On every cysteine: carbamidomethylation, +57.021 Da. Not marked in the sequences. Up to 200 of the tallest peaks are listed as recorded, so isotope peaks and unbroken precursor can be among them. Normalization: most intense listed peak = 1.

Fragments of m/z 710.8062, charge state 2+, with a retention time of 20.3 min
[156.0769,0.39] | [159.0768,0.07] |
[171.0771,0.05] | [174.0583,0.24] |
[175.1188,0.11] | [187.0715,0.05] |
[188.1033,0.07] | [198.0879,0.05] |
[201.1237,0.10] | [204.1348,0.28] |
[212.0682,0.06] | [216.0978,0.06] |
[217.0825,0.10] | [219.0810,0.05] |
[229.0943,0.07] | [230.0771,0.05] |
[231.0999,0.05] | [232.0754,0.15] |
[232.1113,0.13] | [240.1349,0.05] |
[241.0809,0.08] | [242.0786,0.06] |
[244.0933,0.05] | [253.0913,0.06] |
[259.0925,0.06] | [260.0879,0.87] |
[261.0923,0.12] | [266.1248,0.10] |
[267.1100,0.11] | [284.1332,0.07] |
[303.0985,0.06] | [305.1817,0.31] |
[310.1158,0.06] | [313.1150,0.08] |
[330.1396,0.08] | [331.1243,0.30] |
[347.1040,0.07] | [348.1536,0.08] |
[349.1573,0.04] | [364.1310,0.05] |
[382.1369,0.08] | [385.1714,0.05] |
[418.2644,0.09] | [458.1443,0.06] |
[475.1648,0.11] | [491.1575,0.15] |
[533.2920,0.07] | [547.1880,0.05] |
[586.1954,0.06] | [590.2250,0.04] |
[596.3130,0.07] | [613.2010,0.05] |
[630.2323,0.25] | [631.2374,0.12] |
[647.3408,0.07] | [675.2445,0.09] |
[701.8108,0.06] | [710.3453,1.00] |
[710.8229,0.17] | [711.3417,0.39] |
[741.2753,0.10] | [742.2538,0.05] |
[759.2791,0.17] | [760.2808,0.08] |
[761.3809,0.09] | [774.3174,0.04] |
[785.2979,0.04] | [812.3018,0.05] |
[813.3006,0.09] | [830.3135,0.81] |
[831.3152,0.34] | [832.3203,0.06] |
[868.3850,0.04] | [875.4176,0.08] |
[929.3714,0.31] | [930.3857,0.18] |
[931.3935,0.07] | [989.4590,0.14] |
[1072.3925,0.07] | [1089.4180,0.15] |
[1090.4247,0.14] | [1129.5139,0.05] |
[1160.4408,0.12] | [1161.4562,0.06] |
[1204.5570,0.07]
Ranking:
* (+42.01)-MEENNNNDLTGK [99%]
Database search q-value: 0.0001; Neutral mass: 1419.598 Da; Residues the ladder does not order: G11-K12
What each peak is:
174.0583 b1
204.1348 y2
303.0985 b2
305.1817 y3
418.2644 y4
533.2920 y5
647.3408 y6
701.8108 p-H2O²⁺
761.3809 y7
875.4176 y8
989.4590 y9

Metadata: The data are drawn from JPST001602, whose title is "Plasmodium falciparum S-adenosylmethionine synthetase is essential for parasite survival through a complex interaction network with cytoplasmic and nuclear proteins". Sample details: organism: Plasmodium falciparum; strain: NF54; extract: streptavidin pull-down of biotinylated proteins; method: nanoLC-MS/MS Orbitrap Exploris 480 DDA positive mode. Proteolytic enzyme: trypsin. These are HCD spectra.